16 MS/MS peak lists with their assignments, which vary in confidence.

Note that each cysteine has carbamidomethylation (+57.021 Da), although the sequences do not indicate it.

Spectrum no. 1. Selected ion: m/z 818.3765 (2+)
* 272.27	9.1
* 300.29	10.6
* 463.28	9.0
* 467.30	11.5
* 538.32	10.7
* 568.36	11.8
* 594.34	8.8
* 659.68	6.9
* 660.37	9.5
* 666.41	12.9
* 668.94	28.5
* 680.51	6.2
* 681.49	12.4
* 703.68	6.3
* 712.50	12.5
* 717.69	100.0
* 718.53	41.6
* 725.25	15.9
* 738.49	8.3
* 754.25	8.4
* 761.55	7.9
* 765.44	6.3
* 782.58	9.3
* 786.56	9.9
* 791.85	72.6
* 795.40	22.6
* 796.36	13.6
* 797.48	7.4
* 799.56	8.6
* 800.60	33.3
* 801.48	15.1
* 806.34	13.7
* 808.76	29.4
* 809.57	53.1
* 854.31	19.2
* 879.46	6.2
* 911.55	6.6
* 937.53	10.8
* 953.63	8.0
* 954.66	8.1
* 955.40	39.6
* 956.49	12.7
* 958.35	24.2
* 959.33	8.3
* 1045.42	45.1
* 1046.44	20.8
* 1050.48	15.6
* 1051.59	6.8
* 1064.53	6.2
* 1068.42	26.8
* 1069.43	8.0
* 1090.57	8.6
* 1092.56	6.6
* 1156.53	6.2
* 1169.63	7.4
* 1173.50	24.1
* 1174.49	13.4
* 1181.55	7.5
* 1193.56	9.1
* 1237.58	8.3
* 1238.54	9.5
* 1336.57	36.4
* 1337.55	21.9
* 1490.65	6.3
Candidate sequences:
1. WLYQSYEQAYER (prob. 99%)
Precursor error: +1.2 ppm | Explained intensity: 39%
Fragment ions:
| m/z | ion |
|---|---|
| 272.27 | a2 |
| 300.29 | b2 |
| 463.28 | b3 |
| 467.30 | y3 |
| 538.32 | y4 |
| 659.68 | y10-H2O 2+ |
| 660.37 | b5-H2O |
| 666.41 | y5 |
| 668.94 | y10 2+ |
| 725.25 | y11 2+ |
| 795.40 | y6 |
| 796.36 | y6 13C |
| 809.57 | precursor-H2O 2+ |
| 958.35 | y7 |
| 959.33 | y7 13C |
| 1045.42 | y8 |
| 1046.44 | y8 13C |
| 1156.53 | y9-NH3 |
| 1169.63 | b9 |
| 1173.50 | y9 |
| 1174.49 | y9 13C |
| 1336.57 | y10 |
| 1337.55 | y10 13C |

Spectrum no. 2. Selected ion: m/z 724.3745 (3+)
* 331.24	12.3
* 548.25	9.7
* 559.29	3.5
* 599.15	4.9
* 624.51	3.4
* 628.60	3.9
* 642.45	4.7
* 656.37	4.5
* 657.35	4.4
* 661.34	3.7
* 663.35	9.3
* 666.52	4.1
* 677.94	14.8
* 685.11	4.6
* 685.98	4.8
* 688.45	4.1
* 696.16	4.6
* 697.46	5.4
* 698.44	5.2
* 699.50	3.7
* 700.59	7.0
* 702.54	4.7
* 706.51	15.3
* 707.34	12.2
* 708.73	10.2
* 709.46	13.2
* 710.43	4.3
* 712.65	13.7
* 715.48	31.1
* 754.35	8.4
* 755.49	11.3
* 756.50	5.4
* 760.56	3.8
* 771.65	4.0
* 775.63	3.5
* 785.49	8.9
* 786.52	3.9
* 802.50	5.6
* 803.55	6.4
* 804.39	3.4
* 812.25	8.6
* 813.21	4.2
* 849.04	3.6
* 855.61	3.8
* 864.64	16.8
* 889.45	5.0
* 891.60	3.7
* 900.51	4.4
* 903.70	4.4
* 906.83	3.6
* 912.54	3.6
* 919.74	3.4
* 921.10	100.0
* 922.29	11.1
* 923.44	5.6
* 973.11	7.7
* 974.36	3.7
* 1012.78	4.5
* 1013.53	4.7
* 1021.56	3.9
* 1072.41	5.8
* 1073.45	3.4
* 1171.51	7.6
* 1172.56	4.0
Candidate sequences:
1. ILDDSSNDLVVLQEEGIPSK (prob. 90%)
Precursor error: +0.5 ppm | Explained intensity: 30%
Fragment ions:
| m/z | ion |
|---|---|
| 331.24 | y3 |
| 656.37 | y12 2+ |
| 864.64 | b16 2+ |
| 921.10 | b17 2+ |
| 1072.41 | b10 |
| 1073.45 | b10 13C |
| 1171.51 | b11 |
| 1172.56 | b11 13C |

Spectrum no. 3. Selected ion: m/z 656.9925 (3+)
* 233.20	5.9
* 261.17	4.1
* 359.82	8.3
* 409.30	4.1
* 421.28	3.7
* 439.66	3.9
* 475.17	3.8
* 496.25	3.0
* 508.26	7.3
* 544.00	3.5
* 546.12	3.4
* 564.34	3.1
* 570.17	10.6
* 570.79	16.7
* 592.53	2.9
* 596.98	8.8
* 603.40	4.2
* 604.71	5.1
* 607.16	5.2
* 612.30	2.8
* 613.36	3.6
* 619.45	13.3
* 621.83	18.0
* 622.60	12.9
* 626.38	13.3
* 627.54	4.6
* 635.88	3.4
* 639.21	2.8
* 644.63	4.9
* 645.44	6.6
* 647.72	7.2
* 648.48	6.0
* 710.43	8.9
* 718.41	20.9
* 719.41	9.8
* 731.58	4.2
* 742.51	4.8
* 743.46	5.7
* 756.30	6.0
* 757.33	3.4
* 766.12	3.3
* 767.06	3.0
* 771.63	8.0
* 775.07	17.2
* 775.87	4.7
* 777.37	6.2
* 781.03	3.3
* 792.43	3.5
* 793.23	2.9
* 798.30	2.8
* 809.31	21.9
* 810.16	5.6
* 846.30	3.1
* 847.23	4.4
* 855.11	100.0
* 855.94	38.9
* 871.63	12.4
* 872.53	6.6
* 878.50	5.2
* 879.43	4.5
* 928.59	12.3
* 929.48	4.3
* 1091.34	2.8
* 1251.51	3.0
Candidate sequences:
1. LFCENIKGECPLVSFR (prob. 99%)
Precursor error: -2.1 ppm | Explained intensity: 48%
Fragment ions:
| m/z | ion |
|---|---|
| 233.20 | a2 |
| 261.17 | b2 |
| 359.82 | y6 2+ |
| 409.30 | y3 |
| 421.28 | b3 |
| 508.26 | y4 |
| 596.98 | y10 2+ |
| 603.40 | y5-H2O |
| 619.45 | y15 3+ |
| 626.38 | b10 2+ |
| 710.43 | y12 2+ |
| 718.41 | y6 |
| 719.41 | y6 13C |
| 731.58 | b12 2+ |
| 775.07 | y13 2+ |
| 777.37 | b6 |
| 781.03 | b13 2+ |
| 855.11 | y14 2+ |
| 878.50 | y7 |
| 928.59 | y15 2+ |
| 1251.51 | b10 |

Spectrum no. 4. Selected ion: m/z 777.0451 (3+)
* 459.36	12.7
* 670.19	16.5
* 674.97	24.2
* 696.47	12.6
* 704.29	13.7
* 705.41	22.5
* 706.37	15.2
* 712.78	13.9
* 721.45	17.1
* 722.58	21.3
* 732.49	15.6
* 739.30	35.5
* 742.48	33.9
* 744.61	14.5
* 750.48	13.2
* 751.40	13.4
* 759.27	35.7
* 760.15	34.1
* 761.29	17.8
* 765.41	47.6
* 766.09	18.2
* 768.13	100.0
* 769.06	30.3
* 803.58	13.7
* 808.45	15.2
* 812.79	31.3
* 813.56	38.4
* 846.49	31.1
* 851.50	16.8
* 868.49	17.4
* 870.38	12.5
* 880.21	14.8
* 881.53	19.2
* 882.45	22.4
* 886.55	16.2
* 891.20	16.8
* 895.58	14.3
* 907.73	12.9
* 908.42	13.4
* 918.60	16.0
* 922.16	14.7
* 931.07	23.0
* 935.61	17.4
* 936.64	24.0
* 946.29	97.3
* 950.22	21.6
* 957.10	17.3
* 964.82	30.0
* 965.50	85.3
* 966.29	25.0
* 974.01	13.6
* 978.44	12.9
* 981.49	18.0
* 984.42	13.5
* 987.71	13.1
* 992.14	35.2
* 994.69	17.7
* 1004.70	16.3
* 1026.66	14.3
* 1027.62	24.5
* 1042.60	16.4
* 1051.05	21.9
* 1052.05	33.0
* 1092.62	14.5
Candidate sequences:
1. INQMAFYILQEQETAMAAEK (prob. 90%)
Precursor error: +0.2 ppm | Explained intensity: 19%
Fragment ions:
| m/z | ion |
|---|---|
| 674.97 | y12 2+ |
| 705.41 | b6 |
| 721.45 | y7 |
| 812.79 | y14 2+ |
| 846.49 | b14-H2O 2+ |
| 868.49 | b7 |
| 886.55 | y15 2+ |
| 891.20 | b15 2+ |
| 922.16 | y16 2+ |
| 978.44 | y9 |
| 981.49 | b8 |
| 987.71 | y17 2+ |
| 992.14 | b17 2+ |
| 1027.62 | b18 2+ |

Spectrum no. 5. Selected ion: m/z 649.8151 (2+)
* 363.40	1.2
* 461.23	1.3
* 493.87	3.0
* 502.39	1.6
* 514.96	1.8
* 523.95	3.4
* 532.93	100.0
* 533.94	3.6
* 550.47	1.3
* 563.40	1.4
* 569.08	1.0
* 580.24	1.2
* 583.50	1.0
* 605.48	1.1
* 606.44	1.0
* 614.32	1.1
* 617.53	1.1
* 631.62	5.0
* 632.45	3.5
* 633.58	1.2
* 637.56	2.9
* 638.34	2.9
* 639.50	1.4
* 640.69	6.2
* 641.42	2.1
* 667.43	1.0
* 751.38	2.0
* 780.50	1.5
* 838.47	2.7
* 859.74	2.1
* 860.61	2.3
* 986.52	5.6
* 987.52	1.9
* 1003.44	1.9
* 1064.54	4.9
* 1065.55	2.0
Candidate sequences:
1. SFPESTSSITSR (prob. 99%)
Precursor error: +0.5 ppm | Explained intensity: 64%
Fragment ions:
| m/z | ion |
|---|---|
| 523.95 | y10-H2O 2+ |
| 532.93 | y10 2+ |
| 751.38 | y7 |
| 838.47 | y8 |
| 1064.54 | y10 |
| 1065.55 | y10 13C |

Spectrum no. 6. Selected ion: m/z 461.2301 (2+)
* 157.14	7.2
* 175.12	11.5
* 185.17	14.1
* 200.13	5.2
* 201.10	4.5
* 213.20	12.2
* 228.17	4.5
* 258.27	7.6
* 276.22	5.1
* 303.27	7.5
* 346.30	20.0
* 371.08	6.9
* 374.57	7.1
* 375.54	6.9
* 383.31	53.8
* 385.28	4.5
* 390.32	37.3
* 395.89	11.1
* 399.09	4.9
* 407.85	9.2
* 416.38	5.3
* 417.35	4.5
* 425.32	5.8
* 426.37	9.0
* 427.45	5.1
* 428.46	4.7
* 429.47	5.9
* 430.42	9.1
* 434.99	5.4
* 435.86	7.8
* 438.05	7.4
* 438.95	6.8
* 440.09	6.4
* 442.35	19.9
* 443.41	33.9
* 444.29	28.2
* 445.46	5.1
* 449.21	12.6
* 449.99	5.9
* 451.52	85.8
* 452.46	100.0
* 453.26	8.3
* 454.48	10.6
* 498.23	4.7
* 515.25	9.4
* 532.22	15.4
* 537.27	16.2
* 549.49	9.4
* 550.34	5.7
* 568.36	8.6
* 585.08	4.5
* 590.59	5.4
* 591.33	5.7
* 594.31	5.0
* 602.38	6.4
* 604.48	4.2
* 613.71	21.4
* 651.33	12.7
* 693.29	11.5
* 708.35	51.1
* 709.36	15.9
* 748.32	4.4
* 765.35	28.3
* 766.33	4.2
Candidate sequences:
1. GVNNFSQR (prob. 99%)
Precursor error: -0.8 ppm | Explained intensity: 35% | Protein's organism: Magallana gigas
Fragment ions:
| m/z | ion |
|---|---|
| 175.12 | y1 |
| 303.27 | y2 |
| 383.31 | y6 2+ |
| 385.28 | b4 |
| 390.32 | y3 |
| 452.46 | precursor-H2O 2+ |
| 515.25 | b5-NH3 |
| 532.22 | b5 |
| 537.27 | y4 |
| 591.33 | a6 |
| 651.33 | y5 |
| 748.32 | y6-NH3 |
| 765.35 | y6 |
| 766.33 | y6 13C |

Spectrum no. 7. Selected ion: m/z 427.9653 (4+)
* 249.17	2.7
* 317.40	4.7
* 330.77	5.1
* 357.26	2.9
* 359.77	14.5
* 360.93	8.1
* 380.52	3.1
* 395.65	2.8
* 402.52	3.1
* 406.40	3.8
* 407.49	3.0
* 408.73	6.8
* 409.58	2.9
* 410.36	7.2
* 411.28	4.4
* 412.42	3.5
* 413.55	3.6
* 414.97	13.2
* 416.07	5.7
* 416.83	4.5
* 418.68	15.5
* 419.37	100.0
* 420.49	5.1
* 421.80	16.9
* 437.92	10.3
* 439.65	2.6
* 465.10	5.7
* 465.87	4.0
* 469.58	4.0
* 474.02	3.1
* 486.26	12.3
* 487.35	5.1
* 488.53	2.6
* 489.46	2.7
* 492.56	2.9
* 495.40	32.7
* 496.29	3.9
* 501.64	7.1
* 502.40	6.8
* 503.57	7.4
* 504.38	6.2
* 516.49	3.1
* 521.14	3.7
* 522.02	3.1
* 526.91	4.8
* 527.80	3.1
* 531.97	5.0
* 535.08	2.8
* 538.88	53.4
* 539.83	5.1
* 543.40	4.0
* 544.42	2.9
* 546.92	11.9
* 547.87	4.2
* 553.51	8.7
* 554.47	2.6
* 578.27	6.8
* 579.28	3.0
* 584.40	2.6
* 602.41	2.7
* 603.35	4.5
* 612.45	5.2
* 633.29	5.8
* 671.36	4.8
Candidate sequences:
1. KVEEFSDDENQIKK (prob. 99%)
Precursor error: +0.3 ppm | Explained intensity: 30%
Fragment ions:
| m/z | ion |
|---|---|
| 357.26 | b3 |
| 359.77 | y9 3+ |
| 418.68 | b7 2+ |
| 437.92 | y7 2+ |
| 486.26 | b4 |
| 487.35 | b4 13C |
| 495.40 | y8 2+ |
| 538.88 | y9 2+ |
| 633.29 | b5 |

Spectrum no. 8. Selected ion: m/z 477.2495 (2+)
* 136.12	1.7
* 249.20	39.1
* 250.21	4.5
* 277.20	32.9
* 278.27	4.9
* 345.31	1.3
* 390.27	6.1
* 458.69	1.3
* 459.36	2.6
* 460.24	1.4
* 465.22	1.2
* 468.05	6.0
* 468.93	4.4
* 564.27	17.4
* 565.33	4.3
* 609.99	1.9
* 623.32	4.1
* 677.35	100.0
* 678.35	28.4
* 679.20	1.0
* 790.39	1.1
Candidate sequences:
1. YIISENSK (prob. 75%)
2. YILSENSK (prob. 15%)
The sequence fits with Ile and with Leu.
Fragment ions (top candidate):
| m/z | ion |
|---|---|
| 249.20 | a2 |
| 277.20 | b2 |
| 390.27 | b3 |
| 564.27 | y5 |
| 565.33 | y5 13C |
| 677.35 | y6 |
| 678.35 | y6 13C |

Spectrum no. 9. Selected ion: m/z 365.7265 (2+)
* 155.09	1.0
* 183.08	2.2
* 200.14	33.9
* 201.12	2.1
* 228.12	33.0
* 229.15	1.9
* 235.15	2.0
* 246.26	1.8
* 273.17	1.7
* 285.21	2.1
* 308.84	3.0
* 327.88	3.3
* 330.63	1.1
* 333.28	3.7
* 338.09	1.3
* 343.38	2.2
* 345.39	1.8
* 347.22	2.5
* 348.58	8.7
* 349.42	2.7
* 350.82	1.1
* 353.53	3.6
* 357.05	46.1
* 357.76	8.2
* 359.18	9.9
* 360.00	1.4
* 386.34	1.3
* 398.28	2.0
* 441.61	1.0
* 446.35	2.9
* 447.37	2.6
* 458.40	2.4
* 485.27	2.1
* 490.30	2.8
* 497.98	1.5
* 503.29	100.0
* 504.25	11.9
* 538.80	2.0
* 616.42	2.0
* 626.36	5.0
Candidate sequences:
1. NLGISVK (prob. 98%)
Precursor error: -0.1 ppm | Explained intensity: 75%
Fragment ions:
| m/z | ion |
|---|---|
| 200.14 | a2 |
| 228.12 | b2 |
| 285.21 | b3 |
| 308.84 | y6 2+ |
| 333.28 | y3 |
| 357.05 | precursor-H2O 2+ |
| 398.28 | b4 |
| 446.35 | y4 |
| 485.27 | b5 |
| 503.29 | y5 |
| 504.25 | y5 13C |
| 616.42 | y6 |

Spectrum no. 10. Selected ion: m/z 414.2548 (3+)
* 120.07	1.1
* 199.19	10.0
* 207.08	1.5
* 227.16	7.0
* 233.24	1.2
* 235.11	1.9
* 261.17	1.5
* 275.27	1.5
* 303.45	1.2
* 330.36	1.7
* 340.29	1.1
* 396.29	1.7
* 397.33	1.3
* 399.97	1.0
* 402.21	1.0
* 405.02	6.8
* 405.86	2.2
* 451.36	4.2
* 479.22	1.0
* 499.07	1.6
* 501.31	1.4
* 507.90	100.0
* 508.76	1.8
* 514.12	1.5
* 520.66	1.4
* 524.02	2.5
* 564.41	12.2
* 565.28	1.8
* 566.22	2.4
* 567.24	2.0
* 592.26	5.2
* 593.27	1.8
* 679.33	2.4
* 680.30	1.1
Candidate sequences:
1. IILLESAPEKK (prob. 99%)
Precursor error: -1.0 ppm | Explained intensity: 71%
Fragment ions:
| m/z | ion |
|---|---|
| 199.19 | a2 |
| 227.16 | b2 |
| 451.36 | y8 2+ |
| 507.90 | y9 2+ |
| 564.41 | y10 2+ or b5-H2O |

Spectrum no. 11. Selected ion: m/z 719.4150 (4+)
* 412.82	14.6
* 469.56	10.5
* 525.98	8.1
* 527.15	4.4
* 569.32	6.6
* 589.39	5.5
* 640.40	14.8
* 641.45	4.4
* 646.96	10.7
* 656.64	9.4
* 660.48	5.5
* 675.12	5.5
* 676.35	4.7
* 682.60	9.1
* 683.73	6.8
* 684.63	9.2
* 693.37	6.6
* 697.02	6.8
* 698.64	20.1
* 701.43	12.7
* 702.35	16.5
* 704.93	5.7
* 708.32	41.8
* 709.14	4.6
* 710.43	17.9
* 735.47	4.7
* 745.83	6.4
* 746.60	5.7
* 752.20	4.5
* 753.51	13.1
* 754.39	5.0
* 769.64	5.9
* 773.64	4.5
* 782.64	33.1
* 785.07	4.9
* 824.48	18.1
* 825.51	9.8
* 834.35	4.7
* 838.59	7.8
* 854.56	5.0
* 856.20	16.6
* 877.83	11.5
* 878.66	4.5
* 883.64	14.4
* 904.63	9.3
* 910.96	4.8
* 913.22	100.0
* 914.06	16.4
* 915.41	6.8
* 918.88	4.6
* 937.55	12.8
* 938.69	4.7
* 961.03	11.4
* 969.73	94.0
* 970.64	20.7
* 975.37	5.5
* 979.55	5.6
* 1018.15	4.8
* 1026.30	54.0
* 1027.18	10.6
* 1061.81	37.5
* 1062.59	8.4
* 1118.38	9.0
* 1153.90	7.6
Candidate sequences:
1. LIGDAVAIALINFLSELVNRYLLSEK (prob. 90%)
Precursor error: +1.5 ppm | Explained intensity: 64%
Fragment ions:
| m/z | ion |
|---|---|
| 525.98 | b11 2+ |
| 569.32 | b6 |
| 589.39 | y5 |
| 640.40 | b7 |
| 641.45 | b7 13C |
| 646.96 | y16 3+ |
| 656.64 | b13 2+ |
| 682.60 | y11 2+ |
| 684.63 | y17 3+ |
| 708.32 | y18 3+ |
| 753.51 | b8 |
| 754.39 | b8 13C |
| 782.64 | y13 2+ |
| 824.48 | b9 |
| 825.51 | b9 13C |
| 856.20 | y14 2+ |
| 877.83 | b17 2+ or y24-H2O 3+ |
| 883.64 | y24 3+ |
| 913.22 | y15 2+ |
| 937.55 | b10 |
| 938.69 | b10 13C |
| 969.73 | y16 2+ |
| 1026.30 | y17 2+ |
| 1061.81 | y18 2+ |
| 1118.38 | y19 2+ |
| 1153.90 | y20 2+ |

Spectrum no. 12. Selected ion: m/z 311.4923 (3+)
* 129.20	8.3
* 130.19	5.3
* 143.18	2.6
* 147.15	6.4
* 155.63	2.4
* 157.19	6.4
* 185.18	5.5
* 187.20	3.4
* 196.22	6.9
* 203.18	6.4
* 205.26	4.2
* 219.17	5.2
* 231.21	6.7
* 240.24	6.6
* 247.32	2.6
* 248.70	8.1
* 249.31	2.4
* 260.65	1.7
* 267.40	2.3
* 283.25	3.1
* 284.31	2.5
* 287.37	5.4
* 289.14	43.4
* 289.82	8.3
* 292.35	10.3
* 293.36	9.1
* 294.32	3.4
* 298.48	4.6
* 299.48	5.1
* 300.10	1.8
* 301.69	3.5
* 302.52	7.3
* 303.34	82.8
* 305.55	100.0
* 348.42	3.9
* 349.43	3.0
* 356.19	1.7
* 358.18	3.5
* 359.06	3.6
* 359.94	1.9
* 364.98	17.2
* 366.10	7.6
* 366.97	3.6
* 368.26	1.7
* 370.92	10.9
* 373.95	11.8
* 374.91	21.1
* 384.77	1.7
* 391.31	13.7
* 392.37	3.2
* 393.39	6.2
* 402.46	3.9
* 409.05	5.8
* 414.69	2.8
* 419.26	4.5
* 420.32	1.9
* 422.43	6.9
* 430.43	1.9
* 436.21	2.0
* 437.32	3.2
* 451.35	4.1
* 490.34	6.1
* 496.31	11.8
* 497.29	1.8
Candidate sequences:
1. EHVAWYK (prob. 99%)
Precursor error: -0.1 ppm | Explained intensity: 40%
Fragment ions:
| m/z | ion |
|---|---|
| 129.20 | y1-H2O |
| 147.15 | y1 |
| 248.70 | y3 2+ |
| 303.34 | b5-H2O 2+ |
| 305.55 | precursor-H2O 3+ |
| 437.32 | b4 |
| 496.31 | y3 |
| 497.29 | y3 13C |

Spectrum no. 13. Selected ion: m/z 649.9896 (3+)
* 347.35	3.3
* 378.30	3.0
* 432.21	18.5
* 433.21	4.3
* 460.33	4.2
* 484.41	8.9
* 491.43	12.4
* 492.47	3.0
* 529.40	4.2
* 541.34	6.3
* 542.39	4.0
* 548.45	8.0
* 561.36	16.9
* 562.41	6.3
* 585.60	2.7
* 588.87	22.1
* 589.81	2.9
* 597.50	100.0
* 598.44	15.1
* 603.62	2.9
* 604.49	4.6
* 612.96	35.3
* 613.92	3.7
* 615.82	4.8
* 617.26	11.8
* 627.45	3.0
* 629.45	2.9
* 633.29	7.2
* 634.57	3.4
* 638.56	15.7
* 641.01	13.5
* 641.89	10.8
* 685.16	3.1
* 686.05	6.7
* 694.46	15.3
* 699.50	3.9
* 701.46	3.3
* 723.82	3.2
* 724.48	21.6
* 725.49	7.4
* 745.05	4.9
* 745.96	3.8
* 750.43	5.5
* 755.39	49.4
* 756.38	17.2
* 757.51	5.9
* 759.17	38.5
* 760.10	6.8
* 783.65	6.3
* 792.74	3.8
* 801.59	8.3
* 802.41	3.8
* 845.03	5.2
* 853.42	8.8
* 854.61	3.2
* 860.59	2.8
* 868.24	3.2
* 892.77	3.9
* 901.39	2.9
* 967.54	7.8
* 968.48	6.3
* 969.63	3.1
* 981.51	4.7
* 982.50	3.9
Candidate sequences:
1. KSTDPPEPENEYTISIK (prob. 99%)
Precursor error: -0.2 ppm | Explained intensity: 64%
Fragment ions:
| m/z | ion |
|---|---|
| 432.21 | b4 |
| 433.21 | b4 13C |
| 460.33 | y4 |
| 484.41 | y8 2+ |
| 491.43 | b9 2+ |
| 529.40 | b5 |
| 548.45 | b10 2+ |
| 561.36 | y5 |
| 562.41 | y5 13C |
| 597.50 | y10 2+ |
| 612.96 | b11 2+ |
| 694.46 | b12 2+ |
| 724.48 | y6 |
| 725.49 | y6 13C |
| 755.39 | b7 |
| 756.38 | b7 13C |
| 759.17 | y13 2+ |
| 801.59 | b14 2+ |
| 845.03 | b15 2+ |
| 853.42 | y7 |
| 854.61 | y7 13C |
| 967.54 | y8 |
| 981.51 | b9 |

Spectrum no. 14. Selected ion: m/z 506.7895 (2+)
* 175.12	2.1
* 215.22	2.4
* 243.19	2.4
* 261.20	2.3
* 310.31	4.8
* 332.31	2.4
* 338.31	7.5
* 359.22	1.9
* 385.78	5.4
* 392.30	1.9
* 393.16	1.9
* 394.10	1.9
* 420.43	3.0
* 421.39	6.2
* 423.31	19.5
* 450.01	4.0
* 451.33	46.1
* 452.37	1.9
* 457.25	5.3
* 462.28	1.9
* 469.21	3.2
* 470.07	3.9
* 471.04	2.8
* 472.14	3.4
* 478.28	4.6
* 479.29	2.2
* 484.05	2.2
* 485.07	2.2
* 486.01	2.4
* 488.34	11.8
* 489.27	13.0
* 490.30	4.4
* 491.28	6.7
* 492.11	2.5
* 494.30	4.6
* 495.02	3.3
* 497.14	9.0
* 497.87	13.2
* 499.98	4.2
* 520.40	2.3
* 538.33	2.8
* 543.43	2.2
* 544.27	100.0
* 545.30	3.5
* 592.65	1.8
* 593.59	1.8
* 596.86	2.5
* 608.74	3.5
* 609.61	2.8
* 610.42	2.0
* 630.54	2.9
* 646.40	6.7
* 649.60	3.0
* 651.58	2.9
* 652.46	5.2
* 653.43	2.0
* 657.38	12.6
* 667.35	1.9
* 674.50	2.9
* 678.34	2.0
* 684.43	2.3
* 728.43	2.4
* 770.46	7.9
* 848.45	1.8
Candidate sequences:
1. ELLISFYK (prob. 99%)
Precursor error: +0.4 ppm | Explained intensity: 54%
Fragment ions:
| m/z | ion |
|---|---|
| 215.22 | a2 |
| 243.19 | b2 |
| 310.31 | y2 |
| 338.31 | b3-H2O |
| 385.78 | y6 2+ |
| 451.33 | b4-H2O |
| 452.37 | b4-H2O 13C |
| 457.25 | y3 |
| 497.87 | precursor-H2O 2+ |
| 538.33 | b5-H2O |
| 544.27 | y4 |
| 545.30 | y4 13C |
| 657.38 | y5 |
| 770.46 | y6 |
| 848.45 | b7-H2O |

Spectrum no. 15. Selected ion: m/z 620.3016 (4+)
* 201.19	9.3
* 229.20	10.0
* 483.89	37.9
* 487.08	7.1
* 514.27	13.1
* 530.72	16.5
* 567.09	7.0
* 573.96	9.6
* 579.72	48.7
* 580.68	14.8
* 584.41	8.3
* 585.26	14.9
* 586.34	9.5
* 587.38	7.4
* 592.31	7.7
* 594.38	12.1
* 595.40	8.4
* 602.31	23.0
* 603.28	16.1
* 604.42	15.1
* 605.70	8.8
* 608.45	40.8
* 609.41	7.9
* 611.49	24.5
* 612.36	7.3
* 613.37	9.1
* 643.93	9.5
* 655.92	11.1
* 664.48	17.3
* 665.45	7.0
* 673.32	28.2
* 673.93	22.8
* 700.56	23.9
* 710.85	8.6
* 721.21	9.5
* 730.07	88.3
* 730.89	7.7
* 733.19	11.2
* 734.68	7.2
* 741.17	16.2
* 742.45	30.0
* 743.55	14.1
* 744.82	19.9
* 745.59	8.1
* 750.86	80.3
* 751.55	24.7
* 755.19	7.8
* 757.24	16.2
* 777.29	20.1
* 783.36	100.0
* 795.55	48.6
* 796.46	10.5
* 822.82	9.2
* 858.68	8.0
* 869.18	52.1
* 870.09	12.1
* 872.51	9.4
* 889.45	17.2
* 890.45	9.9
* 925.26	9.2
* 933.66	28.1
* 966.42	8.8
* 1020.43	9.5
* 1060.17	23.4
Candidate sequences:
1. DLGDLVEFMLEHIPQEVHDEL (prob. 99%)
Precursor error: -0.5 ppm | Explained intensity: 61%
Fragment ions:
| m/z | ion |
|---|---|
| 201.19 | a2 or b4 2+ |
| 229.20 | b2 |
| 483.89 | y8 2+ |
| 487.08 | y12 3+ |
| 514.27 | b5 |
| 530.72 | y13 3+ |
| 567.09 | b10 2+ |
| 579.72 | y14 3+ |
| 608.45 | y10 2+ |
| 613.37 | b6 |
| 655.92 | y16 3+ |
| 673.32 | y11 2+ |
| 700.56 | b12 2+ |
| 730.07 | y12 2+ |
| 741.17 | y6 |
| 742.45 | b7 |
| 743.55 | b7 13C |
| 750.86 | y19 3+ |
| 757.24 | b13 2+ |
| 783.36 | b20 3+ |
| 795.55 | y13 2+ |
| 869.18 | y7 or y14 2+ |
| 889.45 | b8 |
| 890.45 | b8 13C |
| 966.42 | y8 |
| 1020.43 | b9 |

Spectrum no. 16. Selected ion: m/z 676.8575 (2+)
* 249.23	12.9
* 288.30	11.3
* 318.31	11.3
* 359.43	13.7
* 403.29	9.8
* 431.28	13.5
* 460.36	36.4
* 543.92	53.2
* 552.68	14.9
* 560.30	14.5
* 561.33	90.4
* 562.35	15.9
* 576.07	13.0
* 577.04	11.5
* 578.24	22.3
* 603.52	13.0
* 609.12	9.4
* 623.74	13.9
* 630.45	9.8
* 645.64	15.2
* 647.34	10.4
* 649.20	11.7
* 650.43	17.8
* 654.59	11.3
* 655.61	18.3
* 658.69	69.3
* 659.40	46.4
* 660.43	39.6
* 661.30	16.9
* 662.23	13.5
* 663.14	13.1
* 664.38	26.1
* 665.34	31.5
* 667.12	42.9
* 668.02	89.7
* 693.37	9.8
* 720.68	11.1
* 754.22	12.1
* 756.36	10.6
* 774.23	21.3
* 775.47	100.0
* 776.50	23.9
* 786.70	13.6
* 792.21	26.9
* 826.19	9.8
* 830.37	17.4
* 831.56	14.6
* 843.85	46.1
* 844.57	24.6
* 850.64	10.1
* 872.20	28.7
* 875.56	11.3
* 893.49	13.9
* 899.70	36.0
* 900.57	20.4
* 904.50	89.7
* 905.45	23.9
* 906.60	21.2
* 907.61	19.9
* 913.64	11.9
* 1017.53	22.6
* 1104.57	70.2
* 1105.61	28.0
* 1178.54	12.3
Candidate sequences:
1. FTSLEDVTTAIR (prob. 99%)
Precursor error: +1.6 ppm | Explained intensity: 47%
Fragment ions:
| m/z | ion |
|---|---|
| 249.23 | b2 |
| 288.30 | y2 |
| 431.28 | b4-H2O |
| 460.36 | y4 |
| 560.30 | b5-H2O |
| 561.33 | y5 |
| 562.35 | y5 13C |
| 578.24 | b5 |
| 603.52 | y11 2+ |
| 660.43 | y6 |
| 661.30 | y6 13C |
| 668.02 | precursor-H2O 2+ |
| 693.37 | b6 |
| 775.47 | y7 |
| 776.50 | y7 13C |
| 893.49 | b8 |
| 904.50 | y8 |
| 905.45 | y8 13C |
| 1017.53 | y9 |
| 1104.57 | y10 |
| 1105.61 | y10 13C |
| 1178.54 | b11 |

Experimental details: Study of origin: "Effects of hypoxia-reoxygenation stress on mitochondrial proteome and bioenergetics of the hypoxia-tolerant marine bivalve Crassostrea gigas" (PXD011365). Taxonomy: Magallana gigas. For digestion, trypsin was used. Expect fragment mass errors of up to 0.5 m/z.